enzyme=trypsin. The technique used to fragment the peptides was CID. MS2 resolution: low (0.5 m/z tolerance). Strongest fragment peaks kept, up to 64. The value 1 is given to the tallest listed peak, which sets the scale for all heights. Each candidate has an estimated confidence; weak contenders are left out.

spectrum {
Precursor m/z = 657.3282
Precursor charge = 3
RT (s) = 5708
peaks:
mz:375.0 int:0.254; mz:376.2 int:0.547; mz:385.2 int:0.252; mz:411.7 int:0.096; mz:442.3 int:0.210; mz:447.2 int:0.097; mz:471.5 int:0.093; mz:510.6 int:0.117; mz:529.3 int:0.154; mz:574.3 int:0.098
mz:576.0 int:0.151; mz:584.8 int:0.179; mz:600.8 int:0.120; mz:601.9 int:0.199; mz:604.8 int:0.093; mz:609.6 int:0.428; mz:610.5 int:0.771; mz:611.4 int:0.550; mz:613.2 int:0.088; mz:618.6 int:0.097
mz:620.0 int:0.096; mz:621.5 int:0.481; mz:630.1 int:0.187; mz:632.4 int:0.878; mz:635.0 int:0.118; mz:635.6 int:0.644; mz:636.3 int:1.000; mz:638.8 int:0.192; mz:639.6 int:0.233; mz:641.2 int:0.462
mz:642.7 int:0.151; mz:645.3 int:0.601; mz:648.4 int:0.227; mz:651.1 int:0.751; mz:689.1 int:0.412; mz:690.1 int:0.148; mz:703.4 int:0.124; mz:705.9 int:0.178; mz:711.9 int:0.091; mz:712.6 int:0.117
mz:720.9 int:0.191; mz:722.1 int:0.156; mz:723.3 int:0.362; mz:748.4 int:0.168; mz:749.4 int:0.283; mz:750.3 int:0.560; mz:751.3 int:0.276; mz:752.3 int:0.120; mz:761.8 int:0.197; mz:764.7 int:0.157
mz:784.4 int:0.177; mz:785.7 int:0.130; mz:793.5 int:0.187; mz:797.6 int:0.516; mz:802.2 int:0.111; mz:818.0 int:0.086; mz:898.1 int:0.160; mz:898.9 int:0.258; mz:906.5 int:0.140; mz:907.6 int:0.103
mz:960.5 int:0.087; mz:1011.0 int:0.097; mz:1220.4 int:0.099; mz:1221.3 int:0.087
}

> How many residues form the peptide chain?
16 residues.

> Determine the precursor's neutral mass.
1968.963 Da = 3 × (m/z − 1.00728).

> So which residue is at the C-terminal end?
Arginine, written R.

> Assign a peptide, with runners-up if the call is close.
(+229.16)-SC(+57.02)VSSPYGTLC(+57.02)SGPLR
How sure: confident

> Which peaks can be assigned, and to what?
385.2 = y3 | 442.3 = y4 | 529.3 = y5 | 689.1 = y6 | 802.2 = y7 | 960.5 = y9 | 1220.4 = y11 | 750.3 = b5 | 584.8 = b9^2 | 641.2 = b10^2 | 793.5 = b13^2 | 632.4 = b10-H2O^2 | 645.3 = b4-H2O or y12-H2O^2 | 784.4 = b13-H2O^2 or y7-H2O | 690.1 = y6 iso1 | 751.3 = b5 iso1 | 1221.3 = y11 iso1

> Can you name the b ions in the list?
b5, b9, b10 and b13.